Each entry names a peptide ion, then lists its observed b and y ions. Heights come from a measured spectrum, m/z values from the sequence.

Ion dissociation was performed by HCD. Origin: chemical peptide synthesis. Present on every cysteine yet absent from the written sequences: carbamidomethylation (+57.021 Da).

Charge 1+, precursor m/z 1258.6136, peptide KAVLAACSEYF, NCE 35
1) 166.0863/5 "y1"
2) 200.1394/16 "b2"
3) 299.2078/48 "b3"
4) 329.1496/9 "y2"
5) 412.2918/56 "b4"
6) 483.3289/100 "b5"
7) 554.3661/97 "b6"
8) 705.2549/4 "y5"
9) 714.3967/45 "b7"
10) 801.4287/26 "b8"
11) 930.4713/51 "b9"
12) 1093.5347/28 "b10"

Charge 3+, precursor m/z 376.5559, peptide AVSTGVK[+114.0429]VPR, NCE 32
1) 136.5895/2 "y2^2"
2) 171.1128/30 "b2"
3) 175.1190/31 "y1"
4) 186.1237/2 "y3^2"
5) 258.1448/5 "b3"
6) 272.1717/78 "y2"
7) 307.1927/12 "y4^2"
8) 356.7269/15 "y5^2"
9) 371.2401/60 "y3"
10) 385.2376/9 "y6^2"
11) 435.7614/8 "y7^2"
12) 613.3780/100 "y4"
13) 712.4464/25 "y5"
14) 769.4679/93 "y6"
15) 870.5156/8 "y7"
16) 957.5476/4 "y8"

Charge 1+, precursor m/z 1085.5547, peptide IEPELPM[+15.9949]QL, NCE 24
1) 340.1867/3 "b3"
2) 469.2293/1 "b4"
3) 504.2487/100 "y4"
4) 582.3134/6 "b5"
5) 617.3327/10 "y5"
6) 679.3661/2 "b6"
7) 826.4015/4 "b7"
8) 843.4280/76 "y7"
9) 954.4601/9 "b8"
10) 972.4706/1 "y8"

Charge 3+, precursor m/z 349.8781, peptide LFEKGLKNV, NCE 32
1) 118.0863/64 "y1"
2) 232.1292/46 "y2"
3) 261.1598/45 "b2"
4) 329.7159/31 "y6^2"
5) 360.2242/79 "y3"
6) 394.2372/13 "y7^2"
7) 467.7715/18 "y8^2"
8) 473.3082/13 "y4"
9) 530.3297/55 "y5"
10) 575.3188/52 "b5"
11) 658.4246/100 "y6"
12) 688.4028/12 "b6"
13) 787.4672/27 "y7"

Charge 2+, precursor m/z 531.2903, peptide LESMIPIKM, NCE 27
1) 150.0583/4 "y1"
2) 243.1339/50 "b2"
3) 278.1533/18 "y2"
4) 330.1660/11 "b3"
5) 461.2065/9 "b4"
6) 488.2901/66 "y4"
7) 574.2905/7 "b5"
8) 601.3742/14 "y5"
9) 671.3433/3 "b6"
10) 732.4147/7 "y6"
11) 784.4274/3 "b7"
12) 819.4467/100 "y7"
13) 948.4893/19 "y8"

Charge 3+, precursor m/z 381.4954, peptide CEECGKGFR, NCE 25
1) 175.1190/13 "y1"
2) 254.1555/4 "y4^2"
3) 282.6663/32 "y5^2"
4) 290.0805/17 "b2"
5) 322.1874/5 "y2"
6) 362.6816/88 "y6^2"
7) 379.2088/79 "y3"
8) 419.1231/8 "b3"
9) 427.2029/100 "y7^2"
10) 491.7242/78 "y8^2"
11) 507.3038/9 "y4"
12) 564.3253/27 "y5"
13) 724.3559/8 "y6"